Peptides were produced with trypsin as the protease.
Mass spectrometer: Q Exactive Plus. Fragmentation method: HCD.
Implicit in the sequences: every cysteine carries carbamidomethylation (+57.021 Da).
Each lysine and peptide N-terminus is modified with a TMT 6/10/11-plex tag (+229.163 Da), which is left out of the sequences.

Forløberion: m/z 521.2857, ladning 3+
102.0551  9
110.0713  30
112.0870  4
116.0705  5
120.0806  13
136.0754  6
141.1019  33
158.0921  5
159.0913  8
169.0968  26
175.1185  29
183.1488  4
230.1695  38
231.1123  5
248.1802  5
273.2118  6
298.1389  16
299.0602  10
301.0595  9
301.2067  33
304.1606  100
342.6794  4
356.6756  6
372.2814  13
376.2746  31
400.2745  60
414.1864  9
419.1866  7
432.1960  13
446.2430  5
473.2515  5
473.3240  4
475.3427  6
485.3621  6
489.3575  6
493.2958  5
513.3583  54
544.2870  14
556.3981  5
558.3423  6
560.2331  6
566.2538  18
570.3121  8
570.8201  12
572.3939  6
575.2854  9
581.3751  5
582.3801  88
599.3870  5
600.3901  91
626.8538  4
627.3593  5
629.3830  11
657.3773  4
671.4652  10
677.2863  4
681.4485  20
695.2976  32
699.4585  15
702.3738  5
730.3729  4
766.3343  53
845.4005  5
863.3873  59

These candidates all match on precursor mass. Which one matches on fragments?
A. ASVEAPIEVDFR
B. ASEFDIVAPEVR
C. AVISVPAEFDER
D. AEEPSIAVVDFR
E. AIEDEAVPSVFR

Answer: C (AVISVPAEFDER). Compare the matched b and y ions: 2 for A, 2 for B, 13 for C, 2 for D and 2 for E.

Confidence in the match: confident
Annotation:
175.1185 → y1
304.1606 → y2
419.1866 → y3
566.2538 → y4
695.2976 → y5
766.3343 → y6
863.3873 → y7
432.1960 → y7++
301.2067 → b1
400.2745 → b2
513.3583 → b3
600.3901 → b4
699.4585 → b5
158.0921 → y1-NH3
677.2863 → y5-H2O
582.3801 → b4-H2O
681.4485 → b5-H2O
273.2118 → a1
372.2814 → a2
485.3621 → a3
572.3939 → a4
671.4652 → a5
141.1019 → internal-PA-CO
169.0968 → internal-PA
298.1389 → internal-PAE
560.2331 → internal-PAEFD
102.0551 → imm(E)
112.0870 → imm(R-NH3)
120.0806 → imm(F)
230.1695 → cleaved tag